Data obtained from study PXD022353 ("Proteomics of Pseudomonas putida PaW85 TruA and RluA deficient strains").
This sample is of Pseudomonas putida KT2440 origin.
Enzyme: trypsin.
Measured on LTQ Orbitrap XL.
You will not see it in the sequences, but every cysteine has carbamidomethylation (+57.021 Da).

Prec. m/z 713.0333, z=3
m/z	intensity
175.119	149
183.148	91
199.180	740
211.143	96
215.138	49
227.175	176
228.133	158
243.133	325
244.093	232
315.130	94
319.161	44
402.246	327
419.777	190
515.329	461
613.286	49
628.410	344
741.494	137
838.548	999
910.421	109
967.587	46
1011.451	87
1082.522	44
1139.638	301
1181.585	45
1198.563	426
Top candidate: VQADQAADQAGDEPLLIVQR
Confidence: near certain, 99%
Mods: none
Calculated monoisotopic mass: 2136.0811 Da
Precursor error: -1.4 ppm
Matched intensity: 80%
Taxon: Pseudomonas putida
Neutral mass: 2136.078 Da
Order taken from the database: V1-Q2, A3-A6, A7-A10, G11-D12, V18-Q19
Annotation: y1 175.119 | y3 402.246 | y4 515.329 | y5 628.410 | y6 741.494 | y7 838.548 | y7++ 419.777 | y8 967.587 | y10 1139.638 | b2 228.133 | b6 613.286 | int PL-CO 183.148 | int LL-CO 199.180 | int PL 211.143 | int LL 227.175 | int DQ 244.093 | int QAD 315.130